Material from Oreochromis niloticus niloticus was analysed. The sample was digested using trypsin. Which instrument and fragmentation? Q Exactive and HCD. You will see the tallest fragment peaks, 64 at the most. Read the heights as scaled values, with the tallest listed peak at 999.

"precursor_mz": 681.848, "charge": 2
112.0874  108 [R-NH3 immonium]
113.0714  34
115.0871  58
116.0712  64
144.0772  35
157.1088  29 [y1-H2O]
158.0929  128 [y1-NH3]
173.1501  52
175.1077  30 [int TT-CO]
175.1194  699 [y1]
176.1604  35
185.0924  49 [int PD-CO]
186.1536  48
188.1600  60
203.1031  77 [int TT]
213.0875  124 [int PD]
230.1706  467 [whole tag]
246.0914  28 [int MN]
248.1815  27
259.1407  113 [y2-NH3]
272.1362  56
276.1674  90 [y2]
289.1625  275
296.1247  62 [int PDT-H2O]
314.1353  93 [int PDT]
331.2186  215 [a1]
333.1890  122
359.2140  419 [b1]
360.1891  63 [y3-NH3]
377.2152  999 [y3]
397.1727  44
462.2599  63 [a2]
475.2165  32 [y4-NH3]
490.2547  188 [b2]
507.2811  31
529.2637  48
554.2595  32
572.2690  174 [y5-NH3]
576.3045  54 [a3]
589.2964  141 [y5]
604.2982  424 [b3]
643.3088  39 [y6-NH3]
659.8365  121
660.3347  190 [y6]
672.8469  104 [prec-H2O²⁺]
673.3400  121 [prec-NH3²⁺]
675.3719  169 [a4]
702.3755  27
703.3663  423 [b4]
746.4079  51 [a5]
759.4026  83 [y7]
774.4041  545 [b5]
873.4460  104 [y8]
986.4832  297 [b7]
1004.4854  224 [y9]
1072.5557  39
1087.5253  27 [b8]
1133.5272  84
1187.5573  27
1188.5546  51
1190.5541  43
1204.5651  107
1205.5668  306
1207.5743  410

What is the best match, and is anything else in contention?
- (+229.16)-EMNVAPDTTR - 99%

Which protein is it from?
Fibronectin (FN1, I3J5Q9), residues 1817 to 1826.

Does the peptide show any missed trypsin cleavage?
No, none.